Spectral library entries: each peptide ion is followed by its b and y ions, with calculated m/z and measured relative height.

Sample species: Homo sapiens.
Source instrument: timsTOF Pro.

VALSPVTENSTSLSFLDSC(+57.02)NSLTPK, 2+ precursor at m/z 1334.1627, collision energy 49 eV
ion 244.17: 73 y2; ion 345.21: 67 y3;
ion 371.23: 76 b4; ion 458.30: 93 y4;
ion 545.33: 90 y5; ion 659.37: 75 y6;
ion 668.40: 34 b7; ion 797.44: 49 b8;
ion 911.48: 37 b9; ion 1021.46: 100 y9;
ion 1134.55: 12 y10; ion 1186.59: 69 b12;
ion 1368.65: 28 y12

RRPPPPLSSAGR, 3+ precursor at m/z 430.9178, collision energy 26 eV
ion 254.16: 100 b4++; ion 303.18: 24 y3;
ion 351.21: 47 b6++; ion 390.21: 49 y4;
ion 392.72: 58 y8++; ion 407.76: 62 b7++;
ion 410.26: 17 b3; ion 441.25: 33 y9++;
ion 451.27: 52 b8++; ion 477.24: 39 y5;
ion 489.77: 44 y10++; ion 494.79: 29 b9++;
ion 590.33: 51 y6; ion 687.38: 70 y7;
ion 784.43: 9 y8; ion 978.54: 35 y10

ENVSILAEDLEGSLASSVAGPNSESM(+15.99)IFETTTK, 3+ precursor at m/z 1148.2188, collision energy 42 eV
ion 343.16: 33 b3; ion 349.21: 56 y3;
ion 430.19: 14 b4; ion 450.26: 41 y4;
ion 543.28: 24 b5; ion 579.30: 22 y5;
ion 656.36: 31 b6; ion 726.37: 37 y6;
ion 727.40: 41 b7; ion 750.85: 65 y13++;
ion 779.36: 100 y14++; ion 814.88: 35 y15++;
ion 856.44: 20 b8; ion 864.41: 50 y16++;
ion 907.93: 47 y17++; ion 951.44: 21 y18++;
ion 971.47: 49 b9; ion 986.96: 44 y19++;
ion 1043.50: 47 y20++; ion 1073.52: 5 y9;
ion 1084.55: 21 b10; ion 1087.02: 27 y21++;
ion 1115.53: 32 y22++; ion 1180.05: 26 y23++;
ion 1202.56: 13 y10; ion 1213.59: 20 b11;
ion 1236.59: 33 y24++; ion 1289.59: 5 y11;
ion 1294.11: 13 y25++; ion 1358.63: 17 y26++;
ion 1394.15: 59 y27++; ion 1450.69: 30 y28++;
ion 1500.69: 24 y13; ion 1541.77: 12 b15;
ion 1550.75: 15 y30++; ion 1557.71: 26 y14;
ion 1628.80: 13 b16

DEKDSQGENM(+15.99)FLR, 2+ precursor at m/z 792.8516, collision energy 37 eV
ion 288.20: 68 y2; ion 373.17: 100 b3;
ion 435.27: 49 y3; ion 488.20: 45 b4;
ion 575.23: 63 b5; ion 582.31: 75 y4;
ion 696.35: 61 y5; ion 703.29: 13 b6;
ion 825.39: 56 y6; ion 882.41: 40 y7;
ion 889.35: 15 b8; ion 1010.47: 17 y8;
ion 1097.50: 13 y9; ion 1212.53: 54 y10;
ion 1297.50: 62 b11; ion 1340.63: 23 y11

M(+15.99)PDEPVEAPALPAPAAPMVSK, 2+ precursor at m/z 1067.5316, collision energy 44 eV
ion 245.10: 37 b2; ion 489.16: 80 b4;
ion 561.31: 51 y5; ion 586.22: 37 b5;
ion 632.34: 35 y6; ion 685.29: 10 b6;
ion 800.43: 12 y8; ion 814.33: 59 b7;
ion 871.47: 23 y9; ion 885.37: 100 b8;
ion 968.52: 54 y10; ion 982.42: 49 b9;
ion 1081.61: 9 y11; ion 1166.54: 24 b11;
ion 1249.70: 20 y13; ion 1320.73: 9 y14;
ion 1334.63: 28 b13; ion 1502.72: 50 b15

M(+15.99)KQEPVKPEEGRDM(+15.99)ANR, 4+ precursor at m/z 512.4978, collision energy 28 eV
ion 276.14: 38 b2; ion 289.16: 8 y2;
ion 315.65: 21 b5++; ion 360.20: 10 y3;
ion 404.20: 31 b3; ion 418.20: 7 y7++;
ion 429.23: 10 b7++; ion 482.72: 21 y8++;
ion 507.23: 12 y4; ion 533.24: 31 b4;
ion 542.28: 10 b9++; ion 547.24: 18 y9++;
ion 595.76: 100 y10++; ion 622.26: 15 y5;
ion 630.29: 30 b5; ion 635.31: 16 b11++;
ion 659.81: 22 y11++; ion 709.35: 18 y12++;
ion 729.36: 21 b6; ion 757.87: 23 y13++;
ion 822.39: 9 y14++; ion 857.45: 8 b7

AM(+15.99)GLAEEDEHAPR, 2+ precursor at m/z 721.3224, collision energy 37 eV
ion 219.08: 49 b2; ion 272.17: 78 y2;
ion 276.10: 42 b3; ion 343.21: 44 y3;
ion 389.19: 100 b4; ion 460.22: 29 b5;
ion 480.27: 76 y4; ion 609.31: 72 y5;
ion 724.34: 52 y6; ion 833.33: 22 b8;
ion 853.38: 63 y7; ion 962.38: 51 b9;
ion 982.42: 31 y8; ion 1053.46: 49 y9;
ion 1099.44: 26 b10; ion 1166.54: 6 y10;
ion 1170.47: 19 b11; ion 1223.57: 6 y11